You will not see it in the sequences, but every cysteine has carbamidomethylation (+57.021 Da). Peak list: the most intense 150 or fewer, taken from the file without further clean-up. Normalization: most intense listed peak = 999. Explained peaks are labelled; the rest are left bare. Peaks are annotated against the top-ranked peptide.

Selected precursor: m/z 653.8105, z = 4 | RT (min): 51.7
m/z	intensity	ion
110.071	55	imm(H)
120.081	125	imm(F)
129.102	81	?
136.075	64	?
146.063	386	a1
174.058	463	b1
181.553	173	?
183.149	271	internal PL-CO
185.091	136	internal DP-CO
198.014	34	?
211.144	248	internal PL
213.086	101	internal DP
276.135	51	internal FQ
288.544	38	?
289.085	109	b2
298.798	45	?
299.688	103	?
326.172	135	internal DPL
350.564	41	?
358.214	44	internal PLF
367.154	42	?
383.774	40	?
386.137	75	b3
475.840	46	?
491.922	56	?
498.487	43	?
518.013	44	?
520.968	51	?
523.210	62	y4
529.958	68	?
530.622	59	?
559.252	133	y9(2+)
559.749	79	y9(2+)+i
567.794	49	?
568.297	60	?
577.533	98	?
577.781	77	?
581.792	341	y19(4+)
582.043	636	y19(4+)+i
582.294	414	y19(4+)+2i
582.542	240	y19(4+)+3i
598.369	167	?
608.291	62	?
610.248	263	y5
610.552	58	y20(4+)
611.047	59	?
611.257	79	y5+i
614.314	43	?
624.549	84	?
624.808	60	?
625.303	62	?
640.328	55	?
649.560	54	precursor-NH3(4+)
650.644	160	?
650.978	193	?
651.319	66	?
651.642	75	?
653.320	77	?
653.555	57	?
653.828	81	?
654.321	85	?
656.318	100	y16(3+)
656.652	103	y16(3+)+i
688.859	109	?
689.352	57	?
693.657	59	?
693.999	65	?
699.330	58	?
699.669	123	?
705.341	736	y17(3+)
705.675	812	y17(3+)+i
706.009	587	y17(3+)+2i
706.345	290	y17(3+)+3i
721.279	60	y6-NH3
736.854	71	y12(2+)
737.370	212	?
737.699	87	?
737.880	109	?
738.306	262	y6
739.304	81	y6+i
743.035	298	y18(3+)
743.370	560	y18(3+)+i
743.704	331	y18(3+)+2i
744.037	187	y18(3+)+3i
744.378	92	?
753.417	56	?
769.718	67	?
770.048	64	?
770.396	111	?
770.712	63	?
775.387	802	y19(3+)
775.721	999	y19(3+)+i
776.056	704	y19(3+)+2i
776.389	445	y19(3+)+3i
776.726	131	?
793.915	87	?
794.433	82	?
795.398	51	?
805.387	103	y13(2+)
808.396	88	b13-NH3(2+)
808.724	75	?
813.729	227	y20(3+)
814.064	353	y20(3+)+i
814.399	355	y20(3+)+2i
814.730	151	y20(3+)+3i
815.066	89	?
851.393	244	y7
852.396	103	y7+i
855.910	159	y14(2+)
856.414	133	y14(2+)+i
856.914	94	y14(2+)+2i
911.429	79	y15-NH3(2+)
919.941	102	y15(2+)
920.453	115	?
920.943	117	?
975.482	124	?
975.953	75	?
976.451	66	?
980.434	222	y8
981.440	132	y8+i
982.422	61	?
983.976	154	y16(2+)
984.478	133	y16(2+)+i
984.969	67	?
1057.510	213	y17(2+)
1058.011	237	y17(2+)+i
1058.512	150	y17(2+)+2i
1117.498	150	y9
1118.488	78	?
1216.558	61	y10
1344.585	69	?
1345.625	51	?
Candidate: [+42.0106]-MDPLFQQTHKQVHEIQSCMGR
Conf.: 0.99
Formula: C110H174N34O34S3
Calculated mass: 2611.2094 Da
Explained intensity: 74%
Cleavages seen: 16 of 20
Organism: Homo sapiens
Measured neutral mass: 2611.213 Da
Order not shown by the fragments: K10-Q11, C18-R21

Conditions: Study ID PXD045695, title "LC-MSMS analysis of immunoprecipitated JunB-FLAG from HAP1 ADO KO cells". Organism of origin: Homo sapiens. Proteins were proteolysed with trypsin. Which instrument and fragmentation? Orbitrap Eclipse and HCD.